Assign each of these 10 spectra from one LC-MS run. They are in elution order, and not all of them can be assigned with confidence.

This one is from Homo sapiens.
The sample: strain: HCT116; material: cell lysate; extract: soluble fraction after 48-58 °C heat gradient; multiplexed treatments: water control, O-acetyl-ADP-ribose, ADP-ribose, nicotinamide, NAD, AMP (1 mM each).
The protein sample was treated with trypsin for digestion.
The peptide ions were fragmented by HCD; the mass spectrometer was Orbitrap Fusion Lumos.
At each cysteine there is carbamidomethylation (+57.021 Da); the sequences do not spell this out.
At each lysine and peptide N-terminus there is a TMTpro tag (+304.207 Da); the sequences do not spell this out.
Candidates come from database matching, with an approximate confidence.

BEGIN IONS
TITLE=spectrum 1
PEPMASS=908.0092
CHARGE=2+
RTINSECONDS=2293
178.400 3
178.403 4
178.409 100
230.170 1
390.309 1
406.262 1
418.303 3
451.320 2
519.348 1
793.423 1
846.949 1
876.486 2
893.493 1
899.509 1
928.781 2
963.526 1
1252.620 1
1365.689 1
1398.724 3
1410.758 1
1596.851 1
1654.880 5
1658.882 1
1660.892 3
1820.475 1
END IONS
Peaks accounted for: y1 at 451.320 | b1 at 406.262 | b2 at 519.348 | b5 at 793.423 | b7 at 963.526
What it could be:
1. TLGCGVAQCLK, good
Backbone bonds with an ion: 5 of 10

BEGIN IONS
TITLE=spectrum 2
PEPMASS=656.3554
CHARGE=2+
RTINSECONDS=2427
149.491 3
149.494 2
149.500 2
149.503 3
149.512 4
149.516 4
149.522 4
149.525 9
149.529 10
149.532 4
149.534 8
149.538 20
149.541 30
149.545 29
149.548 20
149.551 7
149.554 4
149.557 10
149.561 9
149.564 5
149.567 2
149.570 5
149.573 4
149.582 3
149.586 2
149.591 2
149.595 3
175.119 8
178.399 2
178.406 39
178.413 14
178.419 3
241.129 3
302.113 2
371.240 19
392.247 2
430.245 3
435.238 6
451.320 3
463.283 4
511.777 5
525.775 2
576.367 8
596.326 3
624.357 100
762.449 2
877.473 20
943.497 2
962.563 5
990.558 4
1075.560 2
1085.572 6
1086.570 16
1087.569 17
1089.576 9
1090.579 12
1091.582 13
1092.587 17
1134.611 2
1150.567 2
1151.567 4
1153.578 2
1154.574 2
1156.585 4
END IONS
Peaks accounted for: y1 at 175.119 | y3 at 435.238 | b1 at 392.247 | b2 at 463.283 | b3 at 576.367 | b4 at 762.449 | b5 at 877.473 | b6 at 990.558 | y3-CH4SO at 371.240 | a6 at 962.563 | p-CH4SO(2+) at 624.357
What it could be:
1. SALWDIM[+15.9949]R, good
Backbone bonds with an ion: 7 of 7

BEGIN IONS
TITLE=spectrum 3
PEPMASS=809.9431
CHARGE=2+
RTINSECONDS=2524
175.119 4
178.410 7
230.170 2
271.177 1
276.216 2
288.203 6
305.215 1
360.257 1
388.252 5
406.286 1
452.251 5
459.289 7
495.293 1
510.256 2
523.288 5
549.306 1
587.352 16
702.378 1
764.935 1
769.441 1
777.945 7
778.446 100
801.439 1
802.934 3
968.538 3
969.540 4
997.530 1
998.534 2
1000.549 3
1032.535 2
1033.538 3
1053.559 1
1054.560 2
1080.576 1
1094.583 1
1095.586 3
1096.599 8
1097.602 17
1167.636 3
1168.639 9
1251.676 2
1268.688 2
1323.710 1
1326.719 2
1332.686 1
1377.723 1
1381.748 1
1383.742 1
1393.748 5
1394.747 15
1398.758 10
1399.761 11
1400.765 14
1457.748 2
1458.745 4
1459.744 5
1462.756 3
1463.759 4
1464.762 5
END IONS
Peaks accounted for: y1 at 175.119 | y2 at 288.203 | y5 at 587.352 | y6 at 702.378 | y10 at 1096.599 | y11 at 1167.636 | b1 at 452.251 | b2 at 523.288 | b7 at 1032.535 | y2-NH3 at 271.177 | b2-CH4SO at 459.289 | b7-CH4SO at 968.538 | a2 at 495.293 | p-CH4SO(2+) at 777.945 | whole tag at 305.215
What it could be:
1. M[+15.9949]APPVTDLGELR, firm
Backbone bonds with an ion: 6 of 11

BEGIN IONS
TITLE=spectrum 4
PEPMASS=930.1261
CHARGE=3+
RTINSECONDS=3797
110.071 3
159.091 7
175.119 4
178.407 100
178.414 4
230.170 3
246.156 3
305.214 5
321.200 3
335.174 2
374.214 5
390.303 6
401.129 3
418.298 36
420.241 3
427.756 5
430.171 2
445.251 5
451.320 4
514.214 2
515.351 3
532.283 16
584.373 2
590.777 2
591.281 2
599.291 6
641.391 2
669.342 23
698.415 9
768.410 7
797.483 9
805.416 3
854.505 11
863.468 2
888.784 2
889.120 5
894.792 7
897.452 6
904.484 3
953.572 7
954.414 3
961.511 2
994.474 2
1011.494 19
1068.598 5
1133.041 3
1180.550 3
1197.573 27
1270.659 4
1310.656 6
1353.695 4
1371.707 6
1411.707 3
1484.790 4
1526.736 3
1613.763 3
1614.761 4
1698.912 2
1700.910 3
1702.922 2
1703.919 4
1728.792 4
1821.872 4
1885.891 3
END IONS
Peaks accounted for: y1 at 175.119 | y2 at 246.156 | y4 at 374.214 | y5 at 445.251 | y6 at 532.283 | y7 at 669.342 | y7(2+) at 335.174 | y8 at 768.410 | y9 at 897.452 | y10 at 1011.494 | y11 at 1197.573 | y11(2+) at 599.291 | y12 at 1310.656 | y13 at 1411.707 | y14 at 1526.736 | y15 at 1613.763 | y16 at 1728.792 | b1 at 418.298 | b5 at 805.416 | b6 at 904.484 | b7 at 961.511 | y10-NH3 at 994.474 | y11-NH3 at 1180.550 | y11-NH3(2+) at 590.777 | a1 at 390.303 | int(WNE) at 430.171 | immonium H at 110.071 | immonium W at 159.091 | whole tag at 305.214 | y11-NH3(2+) M+1 at 591.281 | y15 M+1 at 1614.761
What it could be:
1. LP[+15.9949]CGGVGVDSDTIWNEVHSAGAAR, tentative

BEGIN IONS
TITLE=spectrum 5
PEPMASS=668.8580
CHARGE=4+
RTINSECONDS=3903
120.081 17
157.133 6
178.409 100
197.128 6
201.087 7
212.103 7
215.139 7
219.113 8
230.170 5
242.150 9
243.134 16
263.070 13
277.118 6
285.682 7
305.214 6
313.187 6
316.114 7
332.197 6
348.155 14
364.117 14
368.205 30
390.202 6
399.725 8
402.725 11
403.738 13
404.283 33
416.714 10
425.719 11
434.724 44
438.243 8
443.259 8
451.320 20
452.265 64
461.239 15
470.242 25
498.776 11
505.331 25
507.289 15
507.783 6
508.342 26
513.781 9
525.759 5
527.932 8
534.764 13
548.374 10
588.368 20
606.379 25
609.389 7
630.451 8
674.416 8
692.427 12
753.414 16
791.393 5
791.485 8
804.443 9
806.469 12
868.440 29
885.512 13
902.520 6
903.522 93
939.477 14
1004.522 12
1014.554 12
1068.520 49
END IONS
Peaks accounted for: y1 at 451.320 | y2 at 508.342 | y3 at 609.389 | y4 at 692.427 | y5 at 806.469 | y5(2+) at 403.738 | y6 at 903.522 | y6(2+) at 452.265 | b1 at 404.283 | b2 at 505.331 | b3 at 606.379 | b4 at 753.414 | b5 at 868.440 | b6 at 939.477 | b7 at 1068.520 | y4-H2O at 674.416 | y6-H2O at 885.512 | y6-H2O(2+) at 443.259 | y7-NH3 at 1014.554 | y7-H2O(2+) at 507.289 | y7-NH3(2+) at 507.783 | b3-H2O at 588.368 | b5-CH4SO at 804.443 | b7-CH4SO at 1004.522 | int(AE) at 201.087 | int(PN) at 212.103 | int(EL-CO) at 215.139 | int(FA) at 219.113 | int(IQ) at 242.150 | int(EL) at 243.134 | int(M[+15.9949]D) at 263.070 | int(EF) at 277.118 | int(AIQ) at 313.187 | int(DAE) at 316.114 | int(FAI) at 332.197 | int(EFA) at 348.155 | int(TM[+15.9949]D) at 364.117 | int(LEF) at 390.202 | int(LEFA) at 461.239 | immonium F at 120.081 | whole tag at 305.214
What it could be:
1. VTTM[+15.9949]DAELEFAIQPNT[-18.0106]TGK, good
Backbone bonds with an ion: 13 of 18

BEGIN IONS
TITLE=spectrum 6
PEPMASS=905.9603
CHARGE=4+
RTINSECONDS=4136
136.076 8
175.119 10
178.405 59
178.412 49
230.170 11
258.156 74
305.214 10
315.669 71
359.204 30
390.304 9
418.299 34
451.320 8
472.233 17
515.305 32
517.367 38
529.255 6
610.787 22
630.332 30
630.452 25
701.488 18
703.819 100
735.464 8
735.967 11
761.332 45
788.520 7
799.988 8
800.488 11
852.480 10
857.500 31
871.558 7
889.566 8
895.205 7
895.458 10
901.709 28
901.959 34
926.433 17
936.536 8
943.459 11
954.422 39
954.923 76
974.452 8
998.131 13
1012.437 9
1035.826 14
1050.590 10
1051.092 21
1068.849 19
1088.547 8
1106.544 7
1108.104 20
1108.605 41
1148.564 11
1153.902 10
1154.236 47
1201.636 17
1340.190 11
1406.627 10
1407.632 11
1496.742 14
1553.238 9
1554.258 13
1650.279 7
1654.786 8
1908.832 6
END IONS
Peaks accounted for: y1 at 175.119 | y3 at 359.204 | y4 at 515.305 | y4(2+) at 258.156 | y5 at 630.332 | y5(2+) at 315.669 | y8 at 943.459 | y8(2+) at 472.233 | y9(2+) at 529.255 | y10(2+) at 610.787 | y12 at 1406.627 | y12(2+) at 703.819 | y13(2+) at 761.332 | y17(2+) at 954.422 | b25(2+) at 1553.238 | y8-NH3 at 926.433 | immonium Y at 136.076 | whole tag at 305.214 | y17(2+) M+1 at 954.923 | y12 M+1 at 1407.632
What it could be:
1. FRLVIASTLYEDGTLDDGEYNPTDDRPSR isolated at M+1, good
Backbone bonds with an ion: 10 of 28

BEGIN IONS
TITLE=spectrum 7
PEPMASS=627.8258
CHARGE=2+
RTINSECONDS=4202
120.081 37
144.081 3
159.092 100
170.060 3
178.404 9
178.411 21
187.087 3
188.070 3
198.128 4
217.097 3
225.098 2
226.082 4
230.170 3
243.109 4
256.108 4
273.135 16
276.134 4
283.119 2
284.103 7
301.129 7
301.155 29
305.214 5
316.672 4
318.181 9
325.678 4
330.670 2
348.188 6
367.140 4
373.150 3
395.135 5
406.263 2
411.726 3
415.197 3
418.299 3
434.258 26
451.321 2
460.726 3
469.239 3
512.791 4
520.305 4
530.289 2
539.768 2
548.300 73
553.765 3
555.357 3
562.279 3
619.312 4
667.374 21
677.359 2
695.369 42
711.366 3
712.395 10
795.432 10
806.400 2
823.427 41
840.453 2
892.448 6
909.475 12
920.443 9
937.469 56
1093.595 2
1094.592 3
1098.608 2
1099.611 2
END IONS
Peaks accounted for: y2 at 318.181 | b1 at 434.258 | b2 at 548.300 | b3 at 695.369 | b4 at 823.427 | b5 at 937.469 | y3-NH3 at 415.197 | b2-H2O at 530.289 | b3-H2O at 677.359 | b4-NH3 at 806.400 | b5-NH3 at 920.443 | a1 at 406.263 | a2 at 520.305 | a3 at 667.374 | a4 at 795.432 | a5 at 909.475 | p-NH3(2+) at 619.312 | int(QN) at 243.109 | int(NW-CO) at 273.135 | int(FQ) at 276.134 | int(NW) at 301.129 | immonium F at 120.081 | immonium W at 159.092 | whole tag at 305.214
What it could be:
1. ENFQNWL, good
Backbone bonds with an ion: 5 of 6

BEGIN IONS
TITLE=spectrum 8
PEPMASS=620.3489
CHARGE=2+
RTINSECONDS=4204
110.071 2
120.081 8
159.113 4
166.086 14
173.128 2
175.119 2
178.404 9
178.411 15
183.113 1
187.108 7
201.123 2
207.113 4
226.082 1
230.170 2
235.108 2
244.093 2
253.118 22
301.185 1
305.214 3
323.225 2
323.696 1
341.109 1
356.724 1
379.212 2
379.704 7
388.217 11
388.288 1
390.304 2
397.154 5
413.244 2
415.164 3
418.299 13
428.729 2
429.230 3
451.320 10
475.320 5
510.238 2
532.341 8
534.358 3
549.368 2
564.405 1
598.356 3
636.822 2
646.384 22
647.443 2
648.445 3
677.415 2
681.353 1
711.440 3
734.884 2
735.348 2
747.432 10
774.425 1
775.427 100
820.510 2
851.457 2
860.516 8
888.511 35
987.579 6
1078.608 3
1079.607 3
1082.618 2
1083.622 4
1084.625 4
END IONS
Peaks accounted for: y1 at 166.086 | y2 at 253.118 | b1 at 418.299 | b2 at 475.320 | b3 at 532.341 | b4 at 646.384 | b5 at 775.427 | b6 at 888.511 | b7 at 987.579 | y2-H2O at 235.108 | a1 at 390.304 | a5 at 747.432 | a6 at 860.516 | int(VS-CO) at 159.113 | int(VS) at 187.108 | int(NE-H2O) at 226.082 | int(NE) at 244.093 | immonium F at 120.081 | whole tag at 305.214
What it could be:
1. LGGNEIVSF, firm
Backbone bonds with an ion: 8 of 8

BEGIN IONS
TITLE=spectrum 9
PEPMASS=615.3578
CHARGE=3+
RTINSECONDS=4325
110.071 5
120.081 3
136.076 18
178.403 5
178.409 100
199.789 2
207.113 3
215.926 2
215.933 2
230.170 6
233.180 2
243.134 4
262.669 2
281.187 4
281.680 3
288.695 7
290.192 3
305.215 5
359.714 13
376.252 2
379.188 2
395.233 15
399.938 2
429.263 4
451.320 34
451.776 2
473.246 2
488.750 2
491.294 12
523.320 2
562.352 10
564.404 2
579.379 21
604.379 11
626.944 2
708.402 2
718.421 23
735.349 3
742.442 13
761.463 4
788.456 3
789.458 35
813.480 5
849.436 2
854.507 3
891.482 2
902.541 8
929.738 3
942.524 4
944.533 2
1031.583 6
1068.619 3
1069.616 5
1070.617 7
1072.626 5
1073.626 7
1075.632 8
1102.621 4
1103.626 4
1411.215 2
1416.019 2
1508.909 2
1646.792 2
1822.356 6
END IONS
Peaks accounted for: y1 at 451.320 | y2 at 579.379 | y2(2+) at 290.192 | y3 at 742.442 | y4 at 813.480 | y5 at 942.524 | b1 at 491.294 | b2 at 604.379 | b3 at 718.421 | b4 at 789.458 | b5 at 902.541 | b6 at 1031.583 | b7 at 1102.621 | y2-NH3 at 562.352 | y2-NH3(2+) at 281.680 | a4 at 761.463 | int(LE) at 243.134 | immonium Y at 136.076 | whole tag at 305.215 | b7 M+1 at 1103.626
What it could be:
1. WINALEAYQK, firm
Backbone bonds with an ion: 9 of 9

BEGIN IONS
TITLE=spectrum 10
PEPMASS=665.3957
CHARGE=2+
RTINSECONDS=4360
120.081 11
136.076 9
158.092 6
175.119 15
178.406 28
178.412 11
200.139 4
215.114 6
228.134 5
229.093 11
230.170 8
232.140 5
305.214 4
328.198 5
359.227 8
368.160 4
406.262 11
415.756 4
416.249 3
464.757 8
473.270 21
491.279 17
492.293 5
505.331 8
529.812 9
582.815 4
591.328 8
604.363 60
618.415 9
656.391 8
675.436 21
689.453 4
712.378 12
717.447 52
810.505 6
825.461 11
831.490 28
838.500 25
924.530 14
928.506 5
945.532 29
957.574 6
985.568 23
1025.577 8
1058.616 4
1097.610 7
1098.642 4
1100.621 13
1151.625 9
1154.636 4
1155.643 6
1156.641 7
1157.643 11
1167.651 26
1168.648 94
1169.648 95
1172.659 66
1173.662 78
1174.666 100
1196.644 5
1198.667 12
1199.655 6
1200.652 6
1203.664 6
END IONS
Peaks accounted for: y1 at 175.119 | y2 at 232.140 | y4 at 492.293 | y6 at 712.378 | y7 at 825.461 | y8 at 924.530 | b1 at 406.262 | b2 at 505.331 | b3 at 618.415 | b4 at 675.436 | b5 at 838.500 | b6 at 985.568 | b7 at 1098.642 | y1-NH3 at 158.092 | y2-NH3 at 215.114 | y3-NH3 at 328.198 | a5 at 810.505 | a6 at 957.574 | p-H2O(2+) at 656.391 | immonium F at 120.081 | immonium Y at 136.076 | whole tag at 305.214
What it could be:
1. TVLGYFIGR, firm
Backbone bonds with an ion: 8 of 8